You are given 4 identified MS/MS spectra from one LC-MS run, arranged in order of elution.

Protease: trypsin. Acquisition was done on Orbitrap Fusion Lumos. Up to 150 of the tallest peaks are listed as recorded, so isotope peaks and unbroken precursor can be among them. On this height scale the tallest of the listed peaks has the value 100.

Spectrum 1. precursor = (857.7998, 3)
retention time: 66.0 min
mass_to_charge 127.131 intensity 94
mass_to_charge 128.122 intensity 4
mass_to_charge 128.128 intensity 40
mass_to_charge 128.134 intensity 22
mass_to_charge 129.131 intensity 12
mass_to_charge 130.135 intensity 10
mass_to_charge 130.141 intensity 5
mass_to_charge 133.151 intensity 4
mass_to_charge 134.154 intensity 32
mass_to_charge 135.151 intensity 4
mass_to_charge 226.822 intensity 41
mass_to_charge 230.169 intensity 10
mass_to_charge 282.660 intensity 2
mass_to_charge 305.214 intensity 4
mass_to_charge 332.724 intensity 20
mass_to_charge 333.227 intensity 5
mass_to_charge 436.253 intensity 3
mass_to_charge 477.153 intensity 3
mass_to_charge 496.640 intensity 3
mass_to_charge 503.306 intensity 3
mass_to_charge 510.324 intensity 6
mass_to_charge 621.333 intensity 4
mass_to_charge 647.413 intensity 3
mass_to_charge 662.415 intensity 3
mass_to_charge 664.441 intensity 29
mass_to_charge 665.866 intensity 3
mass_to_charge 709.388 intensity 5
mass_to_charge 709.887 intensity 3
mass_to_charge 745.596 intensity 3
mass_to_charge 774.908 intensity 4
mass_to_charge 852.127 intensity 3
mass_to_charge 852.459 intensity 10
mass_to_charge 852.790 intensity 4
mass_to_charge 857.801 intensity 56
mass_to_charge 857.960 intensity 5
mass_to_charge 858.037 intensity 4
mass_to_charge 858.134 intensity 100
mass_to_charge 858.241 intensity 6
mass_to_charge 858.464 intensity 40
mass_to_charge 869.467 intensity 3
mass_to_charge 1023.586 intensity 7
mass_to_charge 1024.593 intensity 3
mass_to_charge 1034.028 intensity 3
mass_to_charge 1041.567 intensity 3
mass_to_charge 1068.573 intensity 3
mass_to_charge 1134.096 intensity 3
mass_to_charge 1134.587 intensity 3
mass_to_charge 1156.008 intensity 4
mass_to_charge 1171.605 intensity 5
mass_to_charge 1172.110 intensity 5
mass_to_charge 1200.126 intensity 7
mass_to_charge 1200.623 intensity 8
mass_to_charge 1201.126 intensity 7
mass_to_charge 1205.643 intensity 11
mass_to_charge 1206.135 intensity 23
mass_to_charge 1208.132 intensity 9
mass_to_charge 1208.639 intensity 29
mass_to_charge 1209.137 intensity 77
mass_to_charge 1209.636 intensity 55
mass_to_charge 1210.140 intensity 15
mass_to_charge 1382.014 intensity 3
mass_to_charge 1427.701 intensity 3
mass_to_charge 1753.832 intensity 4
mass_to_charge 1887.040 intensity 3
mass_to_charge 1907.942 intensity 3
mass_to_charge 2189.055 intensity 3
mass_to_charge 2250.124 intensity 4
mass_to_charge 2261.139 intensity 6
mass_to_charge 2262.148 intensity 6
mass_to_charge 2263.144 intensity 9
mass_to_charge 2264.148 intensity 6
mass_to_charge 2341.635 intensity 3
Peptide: (+304.21)-MK(+304.21)EFGESMPFDGK(+304.21)R
P(correct): 90%
Peak identities: 127.131 reporter ion, 128.122 reporter ion, 128.128 reporter ion, 128.134 reporter ion, 129.131 reporter ion, 130.135 reporter ion, 130.141 reporter ion, 133.151 reporter ion, 134.154 reporter ion, 135.151 reporter ion, 305.214 intact tag, 332.724 y3 2+, 333.227 y3 2+ iso1, 436.253 b1, 621.333 y8 2+, 647.413 y3-NH3, 664.441 y3, 665.866 b6 2+, 709.388 b7 2+, 709.887 b7 2+ iso1, 774.908 b8 2+, 852.127 precursor-NH3 3+, 857.801 precursor 3+, 858.134 precursor 3+ iso1, 858.464 precursor 3+ iso2, 1023.586 y6, 1024.593 y6 iso1, 1068.573 y13 2+, 1907.942 b11

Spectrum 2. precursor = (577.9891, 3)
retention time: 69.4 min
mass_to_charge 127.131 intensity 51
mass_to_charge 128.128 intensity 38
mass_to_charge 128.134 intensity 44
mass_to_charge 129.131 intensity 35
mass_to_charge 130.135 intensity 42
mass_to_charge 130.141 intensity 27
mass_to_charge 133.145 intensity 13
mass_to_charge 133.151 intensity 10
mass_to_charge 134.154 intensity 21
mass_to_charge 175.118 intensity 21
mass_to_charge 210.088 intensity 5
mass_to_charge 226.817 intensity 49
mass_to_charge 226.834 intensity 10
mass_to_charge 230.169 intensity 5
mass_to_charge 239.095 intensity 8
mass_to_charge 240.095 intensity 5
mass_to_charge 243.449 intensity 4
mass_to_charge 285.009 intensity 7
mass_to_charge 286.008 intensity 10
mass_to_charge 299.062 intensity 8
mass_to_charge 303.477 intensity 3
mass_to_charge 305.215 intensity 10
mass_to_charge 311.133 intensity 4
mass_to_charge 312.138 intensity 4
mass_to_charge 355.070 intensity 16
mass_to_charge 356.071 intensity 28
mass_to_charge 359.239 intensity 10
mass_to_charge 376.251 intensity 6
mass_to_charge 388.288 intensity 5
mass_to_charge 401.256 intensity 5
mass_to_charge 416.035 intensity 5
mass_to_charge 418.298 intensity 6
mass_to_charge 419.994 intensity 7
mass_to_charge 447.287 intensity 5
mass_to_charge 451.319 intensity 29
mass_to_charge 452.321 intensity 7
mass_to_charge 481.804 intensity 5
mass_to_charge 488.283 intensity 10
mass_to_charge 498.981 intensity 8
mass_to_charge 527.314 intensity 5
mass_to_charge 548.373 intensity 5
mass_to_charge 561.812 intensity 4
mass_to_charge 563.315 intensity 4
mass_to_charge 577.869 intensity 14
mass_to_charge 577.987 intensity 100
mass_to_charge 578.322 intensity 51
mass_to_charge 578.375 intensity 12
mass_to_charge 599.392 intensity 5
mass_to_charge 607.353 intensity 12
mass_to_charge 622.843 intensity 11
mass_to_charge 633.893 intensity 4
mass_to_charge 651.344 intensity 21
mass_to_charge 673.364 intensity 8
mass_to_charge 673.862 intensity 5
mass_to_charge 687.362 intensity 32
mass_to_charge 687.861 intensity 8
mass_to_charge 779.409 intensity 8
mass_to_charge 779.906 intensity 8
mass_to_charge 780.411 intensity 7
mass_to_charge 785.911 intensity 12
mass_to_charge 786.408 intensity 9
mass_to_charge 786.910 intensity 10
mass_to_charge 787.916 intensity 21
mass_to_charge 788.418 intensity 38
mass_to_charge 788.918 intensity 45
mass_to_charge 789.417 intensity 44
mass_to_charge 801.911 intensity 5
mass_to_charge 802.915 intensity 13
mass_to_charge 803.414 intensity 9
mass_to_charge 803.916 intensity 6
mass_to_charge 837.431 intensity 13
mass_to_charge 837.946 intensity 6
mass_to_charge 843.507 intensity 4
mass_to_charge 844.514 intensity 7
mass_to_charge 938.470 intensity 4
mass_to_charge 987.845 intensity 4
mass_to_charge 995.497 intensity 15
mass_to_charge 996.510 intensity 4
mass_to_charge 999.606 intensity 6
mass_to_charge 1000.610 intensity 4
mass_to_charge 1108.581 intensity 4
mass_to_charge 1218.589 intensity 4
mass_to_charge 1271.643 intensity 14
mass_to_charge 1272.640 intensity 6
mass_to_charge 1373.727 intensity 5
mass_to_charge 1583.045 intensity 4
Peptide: (+304.21)-RYLGTWYEIAR
P(correct): 99%
Peak identities: 127.131 reporter ion, 128.128 reporter ion, 128.134 reporter ion, 129.131 reporter ion, 130.135 reporter ion, 130.141 reporter ion, 133.145 reporter ion, 133.151 reporter ion, 134.154 reporter ion, 175.118 y1, 305.215 intact tag, 359.239 y3, 488.283 y4, 577.987 precursor 3+, 578.322 precursor 3+ iso1, 607.353 b2-NH3, 622.843 b7 2+, 651.344 y5, 687.362 b8 2+, 687.861 b8 2+ iso1, 779.409 b10 2+, 779.906 b10 2+ iso1, 780.411 b10 2+ iso2, 837.431 y6, 938.470 y7, 995.497 y8, 1108.581 y9, 1271.643 y10, 1272.640 y10 iso1, 1373.727 b8

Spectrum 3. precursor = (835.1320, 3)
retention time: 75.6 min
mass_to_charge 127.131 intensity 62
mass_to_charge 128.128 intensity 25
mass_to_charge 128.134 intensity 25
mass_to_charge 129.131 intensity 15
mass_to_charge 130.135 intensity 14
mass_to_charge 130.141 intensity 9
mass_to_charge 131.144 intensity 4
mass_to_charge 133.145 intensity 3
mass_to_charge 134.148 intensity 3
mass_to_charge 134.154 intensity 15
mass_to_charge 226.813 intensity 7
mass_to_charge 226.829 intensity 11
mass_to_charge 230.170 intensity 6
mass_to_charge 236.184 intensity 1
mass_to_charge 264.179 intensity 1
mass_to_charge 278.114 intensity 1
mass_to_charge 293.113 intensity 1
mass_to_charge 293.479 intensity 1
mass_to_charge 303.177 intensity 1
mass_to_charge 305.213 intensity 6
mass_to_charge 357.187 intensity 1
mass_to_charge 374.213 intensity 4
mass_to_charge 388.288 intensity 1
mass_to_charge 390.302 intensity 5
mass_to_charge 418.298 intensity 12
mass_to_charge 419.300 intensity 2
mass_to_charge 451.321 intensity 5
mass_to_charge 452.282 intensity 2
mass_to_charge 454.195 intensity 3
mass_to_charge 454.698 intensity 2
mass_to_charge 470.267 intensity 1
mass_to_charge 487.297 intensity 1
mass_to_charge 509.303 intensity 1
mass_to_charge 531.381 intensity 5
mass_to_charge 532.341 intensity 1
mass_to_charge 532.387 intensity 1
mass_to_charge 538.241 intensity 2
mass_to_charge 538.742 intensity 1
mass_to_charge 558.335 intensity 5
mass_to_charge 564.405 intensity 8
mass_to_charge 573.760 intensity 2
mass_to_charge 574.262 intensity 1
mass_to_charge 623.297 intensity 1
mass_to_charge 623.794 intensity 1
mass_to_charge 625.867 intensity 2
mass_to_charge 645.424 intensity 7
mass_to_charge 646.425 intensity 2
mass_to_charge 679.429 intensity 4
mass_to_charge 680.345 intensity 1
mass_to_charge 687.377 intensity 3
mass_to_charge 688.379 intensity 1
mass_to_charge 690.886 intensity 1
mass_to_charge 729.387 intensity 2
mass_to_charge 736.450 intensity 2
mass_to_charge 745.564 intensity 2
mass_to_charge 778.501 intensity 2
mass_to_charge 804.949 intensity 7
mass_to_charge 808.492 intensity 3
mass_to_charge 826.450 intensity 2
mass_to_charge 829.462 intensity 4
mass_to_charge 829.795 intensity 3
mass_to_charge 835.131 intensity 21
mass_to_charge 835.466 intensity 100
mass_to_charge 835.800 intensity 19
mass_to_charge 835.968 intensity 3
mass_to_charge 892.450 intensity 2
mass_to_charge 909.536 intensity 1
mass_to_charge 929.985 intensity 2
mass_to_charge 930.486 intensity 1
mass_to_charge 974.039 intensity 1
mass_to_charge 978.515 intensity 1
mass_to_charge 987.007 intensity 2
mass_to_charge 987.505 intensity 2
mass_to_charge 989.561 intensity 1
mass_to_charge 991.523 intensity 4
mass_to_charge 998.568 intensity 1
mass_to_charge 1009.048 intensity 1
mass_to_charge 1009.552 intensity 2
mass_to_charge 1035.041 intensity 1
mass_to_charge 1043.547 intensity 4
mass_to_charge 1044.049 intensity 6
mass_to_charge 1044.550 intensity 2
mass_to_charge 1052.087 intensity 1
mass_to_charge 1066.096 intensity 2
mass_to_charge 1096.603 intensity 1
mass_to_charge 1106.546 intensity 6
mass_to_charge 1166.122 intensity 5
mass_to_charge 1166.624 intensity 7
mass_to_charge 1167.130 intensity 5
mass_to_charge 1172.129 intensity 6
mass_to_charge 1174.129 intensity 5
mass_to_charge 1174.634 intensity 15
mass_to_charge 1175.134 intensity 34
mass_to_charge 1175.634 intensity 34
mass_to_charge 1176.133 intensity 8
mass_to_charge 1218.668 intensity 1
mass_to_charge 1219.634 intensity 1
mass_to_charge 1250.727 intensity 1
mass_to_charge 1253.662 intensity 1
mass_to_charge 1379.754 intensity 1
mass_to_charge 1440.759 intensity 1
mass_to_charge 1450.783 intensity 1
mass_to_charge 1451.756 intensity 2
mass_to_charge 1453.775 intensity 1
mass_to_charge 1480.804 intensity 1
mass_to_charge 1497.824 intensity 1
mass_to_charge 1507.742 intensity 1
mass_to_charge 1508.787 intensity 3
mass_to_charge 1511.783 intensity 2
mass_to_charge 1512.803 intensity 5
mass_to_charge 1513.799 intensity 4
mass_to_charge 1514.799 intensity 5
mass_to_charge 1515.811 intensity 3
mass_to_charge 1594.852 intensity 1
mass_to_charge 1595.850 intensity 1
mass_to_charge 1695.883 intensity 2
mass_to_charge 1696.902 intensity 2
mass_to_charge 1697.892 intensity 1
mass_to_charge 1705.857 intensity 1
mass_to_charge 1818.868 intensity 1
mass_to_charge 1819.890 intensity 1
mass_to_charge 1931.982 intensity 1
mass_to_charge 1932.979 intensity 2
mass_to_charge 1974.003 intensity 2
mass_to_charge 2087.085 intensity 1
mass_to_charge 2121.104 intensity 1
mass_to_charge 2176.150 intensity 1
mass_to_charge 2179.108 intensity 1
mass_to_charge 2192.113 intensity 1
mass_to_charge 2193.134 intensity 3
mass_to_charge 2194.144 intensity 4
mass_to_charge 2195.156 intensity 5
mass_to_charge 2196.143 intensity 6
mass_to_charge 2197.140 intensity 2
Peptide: (+304.21)-ILNYTNTEMK(+304.21)EAIAQR
P(correct): 99%
Peak identities: 127.131 reporter ion, 128.128 reporter ion, 128.134 reporter ion, 129.131 reporter ion, 130.135 reporter ion, 130.141 reporter ion, 131.144 reporter ion, 133.145 reporter ion, 134.148 reporter ion, 134.154 reporter ion, 303.177 y2, 305.213 intact tag, 357.187 y3-NH3, 374.213 y3, 390.302 a1, 418.298 b1, 419.300 b1 iso1, 470.267 y4-NH3, 487.297 y4, 531.381 b2, 532.387 b2 iso1, 558.335 y5, 625.867 y8 2+, 645.424 b3, 646.425 b3 iso1, 687.377 y6, 688.379 y6 iso1, 808.492 b4, 829.462 precursor-NH3 3+, 829.795 precursor-NH3 3+ iso1, 835.131 precursor 3+, 909.536 b5, 929.985 y13 2+, 930.486 y13 2+ iso1, 987.007 y14 2+, 987.505 y14 2+ iso1, 1009.048 b12 2+, 1009.552 b12 2+ iso1, 1035.041 y15-NH3 2+, 1043.547 y15 2+, 1044.049 y15 2+ iso1, 1044.550 y15 2+ iso2, 1250.727 y8, 1253.662 b8, 1379.754 y9, 1480.804 y10, 1594.852 y11, 1595.850 y11 iso1

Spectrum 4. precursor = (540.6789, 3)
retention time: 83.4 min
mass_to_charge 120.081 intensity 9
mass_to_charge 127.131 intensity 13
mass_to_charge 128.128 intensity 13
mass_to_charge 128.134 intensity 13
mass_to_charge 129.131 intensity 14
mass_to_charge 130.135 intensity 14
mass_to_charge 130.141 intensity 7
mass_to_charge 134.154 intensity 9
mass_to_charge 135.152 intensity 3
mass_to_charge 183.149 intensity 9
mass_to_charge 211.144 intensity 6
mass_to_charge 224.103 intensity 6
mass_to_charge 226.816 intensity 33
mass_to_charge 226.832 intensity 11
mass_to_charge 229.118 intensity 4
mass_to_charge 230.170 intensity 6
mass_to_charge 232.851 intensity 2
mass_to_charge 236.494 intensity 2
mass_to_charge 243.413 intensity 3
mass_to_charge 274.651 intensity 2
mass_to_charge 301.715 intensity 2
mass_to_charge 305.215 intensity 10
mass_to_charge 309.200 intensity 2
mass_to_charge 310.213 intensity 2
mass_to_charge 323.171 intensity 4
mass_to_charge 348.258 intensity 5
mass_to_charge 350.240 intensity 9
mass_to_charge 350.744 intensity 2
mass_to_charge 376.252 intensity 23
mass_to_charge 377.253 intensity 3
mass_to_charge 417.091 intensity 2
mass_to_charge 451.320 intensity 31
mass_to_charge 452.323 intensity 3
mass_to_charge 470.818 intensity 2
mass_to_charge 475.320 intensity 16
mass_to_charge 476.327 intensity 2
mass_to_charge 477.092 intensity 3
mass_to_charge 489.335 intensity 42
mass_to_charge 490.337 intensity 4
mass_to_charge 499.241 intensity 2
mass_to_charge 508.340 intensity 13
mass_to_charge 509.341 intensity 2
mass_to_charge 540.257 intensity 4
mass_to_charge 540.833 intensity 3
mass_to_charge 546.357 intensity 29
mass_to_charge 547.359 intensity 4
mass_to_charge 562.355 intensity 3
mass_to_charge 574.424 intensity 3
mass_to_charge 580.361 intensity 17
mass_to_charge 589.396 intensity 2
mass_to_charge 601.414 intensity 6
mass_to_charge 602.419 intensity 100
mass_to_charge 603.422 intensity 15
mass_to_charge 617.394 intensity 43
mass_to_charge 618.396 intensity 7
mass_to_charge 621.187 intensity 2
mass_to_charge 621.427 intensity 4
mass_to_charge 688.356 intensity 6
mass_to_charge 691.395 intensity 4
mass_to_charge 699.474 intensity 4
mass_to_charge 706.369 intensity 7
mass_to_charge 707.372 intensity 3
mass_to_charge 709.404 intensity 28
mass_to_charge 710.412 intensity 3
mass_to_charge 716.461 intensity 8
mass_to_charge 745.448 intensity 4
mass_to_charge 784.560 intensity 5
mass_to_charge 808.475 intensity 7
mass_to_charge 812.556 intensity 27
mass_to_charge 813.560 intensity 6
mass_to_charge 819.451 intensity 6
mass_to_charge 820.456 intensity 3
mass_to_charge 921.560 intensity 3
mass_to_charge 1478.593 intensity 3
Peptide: (+304.21)-ALLPLVEEK(+304.21)
P(correct): 99%
Peak identities: 127.131 reporter ion, 128.128 reporter ion, 128.134 reporter ion, 129.131 reporter ion, 130.135 reporter ion, 130.141 reporter ion, 134.154 reporter ion, 135.152 reporter ion, 183.149 int LP-CO, 211.144 int LP, 229.118 int VE, 305.215 intact tag, 310.213 int PLV, 348.258 a1, 376.252 b1, 377.253 b1 iso1, 451.320 y1, 452.323 y1 iso1, 489.335 b2, 490.337 b2 iso1, 562.355 y2-H2O, 574.424 a3, 580.361 y2, 602.419 b3, 603.422 b3 iso1, 691.395 y3-H2O, 699.474 b4, 709.404 y3, 710.412 y3 iso1, 784.560 a5, 808.475 y4, 812.556 b5, 813.560 b5 iso1, 921.560 y5